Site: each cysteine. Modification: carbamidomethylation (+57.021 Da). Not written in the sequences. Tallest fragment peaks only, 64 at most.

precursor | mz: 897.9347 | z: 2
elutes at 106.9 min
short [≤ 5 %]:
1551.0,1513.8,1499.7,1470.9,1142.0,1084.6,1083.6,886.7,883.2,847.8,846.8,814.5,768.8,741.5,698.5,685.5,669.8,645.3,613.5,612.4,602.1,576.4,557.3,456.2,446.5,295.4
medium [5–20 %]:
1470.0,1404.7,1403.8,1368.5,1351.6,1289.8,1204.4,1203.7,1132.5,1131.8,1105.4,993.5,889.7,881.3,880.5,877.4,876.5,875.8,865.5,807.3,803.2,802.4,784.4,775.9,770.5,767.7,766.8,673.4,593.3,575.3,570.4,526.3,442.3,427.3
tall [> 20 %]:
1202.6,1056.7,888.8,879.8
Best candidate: LMFNSPGFVEFVMDR(+6.02) (99%)
Modifications: a heavy SILAC label on R15
Molecular formula: C76[13C]6H121N19O22S2
Monoisotopic mass: 1793.8576 Da
Share of listed intensity explained: 50%
Bonds covered: 9 of 14
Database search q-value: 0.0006
Taxon: Mus musculus
Stretches of unproven order: L1-M2, P6-V9, D14-R15
Ion assignments: 427.3 (y3) | 526.3 (y4) | 673.4 (y5) | 802.4 (y6) | 1202.6 (y10) | 1289.8 (y11) | 645.3 (y11^2+) | 1403.8 (y12) | 775.9 (y13^2+) | 593.3 (b5) | 993.5 (b9) | 1499.7 (b13) | 784.4 (y6-H2O) | 442.3 (y7-H2O^2+) | 575.3 (b5-H2O) | 876.5 (b8-H2O) | 1351.6 (b12-NH3) | 1105.4 (y9 or b10-NH3) | 888.8 (precursor-H2O^2+) | 1203.7 (y10 isotope) | 1404.7 (y12 isotope)

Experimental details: Biological source: Mus musculus. Experimental condition: strain: TtT/GF; material: cultured cells; silac mix: vehicle (light) and TGFβ (heavy); fraction: fraction 4. Proteolysis: trypsin. Instrument for these spectra: LTQ Orbitrap. Fragments were measured at unit resolution, so match them within 0.5 m/z.